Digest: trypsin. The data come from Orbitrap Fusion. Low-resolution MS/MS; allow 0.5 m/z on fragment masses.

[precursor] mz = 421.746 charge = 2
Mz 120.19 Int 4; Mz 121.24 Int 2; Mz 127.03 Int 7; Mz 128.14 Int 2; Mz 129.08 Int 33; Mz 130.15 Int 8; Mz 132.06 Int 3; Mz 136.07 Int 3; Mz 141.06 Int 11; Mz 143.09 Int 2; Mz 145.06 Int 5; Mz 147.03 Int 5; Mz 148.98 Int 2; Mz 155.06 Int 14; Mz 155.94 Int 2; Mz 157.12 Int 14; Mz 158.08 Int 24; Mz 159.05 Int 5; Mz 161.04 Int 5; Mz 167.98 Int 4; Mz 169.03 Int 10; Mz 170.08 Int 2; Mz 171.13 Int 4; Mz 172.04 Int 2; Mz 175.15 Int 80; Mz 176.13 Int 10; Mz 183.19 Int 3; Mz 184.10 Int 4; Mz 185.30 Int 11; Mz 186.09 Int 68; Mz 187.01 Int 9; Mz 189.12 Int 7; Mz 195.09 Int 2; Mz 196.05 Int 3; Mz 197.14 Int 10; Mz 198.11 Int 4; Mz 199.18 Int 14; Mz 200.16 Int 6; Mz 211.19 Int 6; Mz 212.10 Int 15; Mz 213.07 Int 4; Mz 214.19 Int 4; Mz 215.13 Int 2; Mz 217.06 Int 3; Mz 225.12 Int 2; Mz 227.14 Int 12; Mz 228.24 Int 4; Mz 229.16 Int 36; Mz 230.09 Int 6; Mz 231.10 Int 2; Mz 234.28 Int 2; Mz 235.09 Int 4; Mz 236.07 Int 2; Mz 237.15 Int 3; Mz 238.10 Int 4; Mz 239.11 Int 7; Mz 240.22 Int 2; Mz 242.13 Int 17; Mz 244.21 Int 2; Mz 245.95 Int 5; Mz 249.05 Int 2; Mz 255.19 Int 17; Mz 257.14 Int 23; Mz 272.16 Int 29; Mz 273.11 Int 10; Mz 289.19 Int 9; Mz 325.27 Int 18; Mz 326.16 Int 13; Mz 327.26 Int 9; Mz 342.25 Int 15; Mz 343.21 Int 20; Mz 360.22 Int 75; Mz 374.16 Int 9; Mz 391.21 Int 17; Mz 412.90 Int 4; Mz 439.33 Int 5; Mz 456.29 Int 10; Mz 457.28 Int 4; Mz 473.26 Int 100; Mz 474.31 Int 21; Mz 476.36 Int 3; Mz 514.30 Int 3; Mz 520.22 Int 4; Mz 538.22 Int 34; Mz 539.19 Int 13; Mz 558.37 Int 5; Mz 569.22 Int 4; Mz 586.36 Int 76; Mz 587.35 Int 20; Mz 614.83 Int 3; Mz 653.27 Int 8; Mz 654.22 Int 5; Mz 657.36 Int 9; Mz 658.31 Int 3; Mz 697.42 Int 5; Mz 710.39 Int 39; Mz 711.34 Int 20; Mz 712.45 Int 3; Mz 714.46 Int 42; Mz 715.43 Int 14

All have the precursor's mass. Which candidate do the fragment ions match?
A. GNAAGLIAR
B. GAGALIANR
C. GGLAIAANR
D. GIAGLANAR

Choose B, GAGALIANR.

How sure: 99%
Ions assigned:
175.15,y1
289.19,y2
360.22,y3
473.26,y4
586.36,y5
657.36,y6
714.46,y7
129.08,b2
186.09,b3
257.14,b4
157.12,y1-H2O
272.16,y2-NH3
343.21,y3-NH3
456.29,y4-NH3
697.42,y7-NH3
239.11,b4-H2O
158.08,a3 or y1-NH3
342.25,y3-H2O or a5
457.28,y4-NH3 13C
474.31,y4 13C
587.35,y5 13C
658.31,y6 13C
715.43,y7 13C